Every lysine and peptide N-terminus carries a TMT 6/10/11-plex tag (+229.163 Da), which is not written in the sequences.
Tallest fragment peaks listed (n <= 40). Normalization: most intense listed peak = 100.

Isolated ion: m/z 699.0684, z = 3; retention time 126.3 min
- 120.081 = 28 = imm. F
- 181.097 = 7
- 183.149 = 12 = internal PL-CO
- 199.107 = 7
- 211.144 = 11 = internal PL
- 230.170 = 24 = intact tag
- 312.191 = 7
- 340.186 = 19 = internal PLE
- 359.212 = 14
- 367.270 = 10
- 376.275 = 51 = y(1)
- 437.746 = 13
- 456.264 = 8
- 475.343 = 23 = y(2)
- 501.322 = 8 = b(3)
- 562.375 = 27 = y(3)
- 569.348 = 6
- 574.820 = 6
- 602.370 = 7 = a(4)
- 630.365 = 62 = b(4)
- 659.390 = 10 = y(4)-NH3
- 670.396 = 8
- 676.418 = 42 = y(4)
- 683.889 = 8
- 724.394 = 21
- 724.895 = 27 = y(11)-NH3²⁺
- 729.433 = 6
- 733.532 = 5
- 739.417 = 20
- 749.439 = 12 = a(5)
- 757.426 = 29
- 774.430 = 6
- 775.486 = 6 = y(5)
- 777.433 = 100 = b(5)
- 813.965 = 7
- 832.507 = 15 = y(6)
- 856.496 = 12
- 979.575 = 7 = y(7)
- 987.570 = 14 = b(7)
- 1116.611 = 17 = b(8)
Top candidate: LSAEFPLEFGVNSVK
Conf.: very high, 99%
Other possibilities: none
Chemical formula: C92[13C]8H157N19[15N]2O27
Calculated monoisotopic mass: 2094.1767 Da
Precursor mass error: +3.2 ppm
Cleavages seen: 11 of 14
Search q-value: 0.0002
Protein: ADP-ribosylarginine hydrolase CG2909 (CG2909, Q9W2W5)
Taxon: Drosophila melanogaster
Measured neutral mass: 2094.183 Da
Order not fixed by the main ion series: L1-A3, P6-L7

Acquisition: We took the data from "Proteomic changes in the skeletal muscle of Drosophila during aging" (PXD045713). Sample: Drosophila melanogaster. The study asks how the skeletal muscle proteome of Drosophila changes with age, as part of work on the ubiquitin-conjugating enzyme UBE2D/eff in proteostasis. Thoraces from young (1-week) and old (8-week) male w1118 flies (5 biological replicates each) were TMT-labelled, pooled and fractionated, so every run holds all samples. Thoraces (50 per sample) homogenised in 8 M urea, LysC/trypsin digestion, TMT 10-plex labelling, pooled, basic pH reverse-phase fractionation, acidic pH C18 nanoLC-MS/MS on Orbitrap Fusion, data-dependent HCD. Recorded for this sample: run type: fraction series; strain: w1118; material: thorax (skeletal muscle), male; mixed conditions: age 1 week and 8 weeks; fraction: 1. Proteolytic enzyme: trypsin. Fragmentation: HCD; instrument: Orbitrap Fusion.